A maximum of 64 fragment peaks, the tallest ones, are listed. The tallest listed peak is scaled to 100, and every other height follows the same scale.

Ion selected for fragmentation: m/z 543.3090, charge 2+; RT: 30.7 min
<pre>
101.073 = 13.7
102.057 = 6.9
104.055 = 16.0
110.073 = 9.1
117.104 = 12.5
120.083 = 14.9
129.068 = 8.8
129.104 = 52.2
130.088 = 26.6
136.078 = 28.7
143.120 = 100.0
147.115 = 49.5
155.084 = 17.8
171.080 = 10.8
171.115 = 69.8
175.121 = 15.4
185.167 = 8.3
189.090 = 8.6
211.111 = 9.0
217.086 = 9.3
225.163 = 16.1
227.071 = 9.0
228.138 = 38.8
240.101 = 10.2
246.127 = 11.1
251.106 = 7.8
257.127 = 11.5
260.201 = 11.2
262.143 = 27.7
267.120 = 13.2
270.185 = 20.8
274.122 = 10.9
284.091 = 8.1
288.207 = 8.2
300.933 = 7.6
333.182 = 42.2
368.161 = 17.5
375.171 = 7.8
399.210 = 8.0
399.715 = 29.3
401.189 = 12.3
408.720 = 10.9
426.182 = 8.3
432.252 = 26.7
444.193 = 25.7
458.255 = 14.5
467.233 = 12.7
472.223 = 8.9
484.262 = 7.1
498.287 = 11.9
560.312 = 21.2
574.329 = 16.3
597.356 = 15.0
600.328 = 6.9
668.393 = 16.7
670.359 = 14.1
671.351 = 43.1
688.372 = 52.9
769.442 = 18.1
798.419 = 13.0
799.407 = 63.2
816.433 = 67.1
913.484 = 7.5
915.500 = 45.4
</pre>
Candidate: GLVQQQVADK
ID confidence: almost certain
Other contenders: -
Formula: C46H80N14O16
Bond coverage: 8 of 9
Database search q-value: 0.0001
Peaks accounted for:
147.12  y1
262.14  y2
333.18  y3
432.25  y4
560.31  y5
688.37  y6
816.43  y7
408.72  y7++
915.50  y8
458.26  y8++
171.12  b2
270.19  b3
129.10  y1-H2O
130.09  y1-NH3
670.36  y6-H2O
671.35  y6-NH3
798.42  y7-H2O
799.41  y7-NH3
399.72  y7-H2O++
143.12  a2
228.14  int. VQ
257.13  int. QQ
484.26  int. VQQQ
101.07  imm Q

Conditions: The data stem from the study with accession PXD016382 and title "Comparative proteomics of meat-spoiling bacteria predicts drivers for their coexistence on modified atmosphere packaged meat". Recorded for this sample: material: bacterial cells; medium: meat simulation medium; time: exponential growth phase. The sample was digested using trypsin. The measurements used Q Exactive HF-X as the mass spectrometer and HCD for fragmentation.